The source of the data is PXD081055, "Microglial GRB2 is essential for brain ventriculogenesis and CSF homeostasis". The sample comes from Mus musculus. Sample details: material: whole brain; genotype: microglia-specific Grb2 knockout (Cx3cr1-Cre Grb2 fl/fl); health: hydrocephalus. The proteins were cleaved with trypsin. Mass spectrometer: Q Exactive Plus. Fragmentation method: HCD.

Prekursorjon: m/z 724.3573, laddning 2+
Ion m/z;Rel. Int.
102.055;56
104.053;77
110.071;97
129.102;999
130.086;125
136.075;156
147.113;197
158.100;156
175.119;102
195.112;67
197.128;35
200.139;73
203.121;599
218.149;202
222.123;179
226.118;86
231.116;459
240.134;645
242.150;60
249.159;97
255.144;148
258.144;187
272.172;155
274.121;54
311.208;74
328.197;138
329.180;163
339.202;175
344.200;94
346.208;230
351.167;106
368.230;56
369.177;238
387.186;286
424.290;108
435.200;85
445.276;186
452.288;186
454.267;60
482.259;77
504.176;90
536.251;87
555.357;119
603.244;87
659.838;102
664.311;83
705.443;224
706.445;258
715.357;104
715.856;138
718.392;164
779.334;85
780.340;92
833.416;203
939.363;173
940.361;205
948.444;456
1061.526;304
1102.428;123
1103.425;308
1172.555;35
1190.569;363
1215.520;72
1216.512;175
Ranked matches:
- EKEIDDC[+57.0215]LVQAK (prob. 0.99)
Monoisotopic mass: 1446.7024 Da
Precursor error: -1.7 ppm
Matched intensity: 51%
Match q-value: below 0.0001
Source protein: Receptor expression-enhancing protein 1 (Reep1, Q8BGH4)
Peak annotations: 147.113 -> y1, 218.149 -> y2, 346.208 -> y3, 445.276 -> y4, 718.392 -> y6, 833.416 -> y7, 948.444 -> y8, 1061.526 -> y9, 1190.569 -> y10, 659.838 -> y11++, 258.144 -> b2, 387.186 -> b3, 129.102 -> y1-H2O, 130.086 -> y1-NH3, 200.139 -> y2-H2O, 328.197 -> y3-H2O, 329.180 -> y3-NH3, 1172.555 -> y10-H2O, 240.134 -> b2-H2O, 369.177 -> b3-H2O, 482.259 -> b4-H2O, 102.055 -> a1, 715.357 -> prec-H2O++, 504.176 -> IDDC[+57.0215] internal, 715.856 -> prec-H2O++ iso1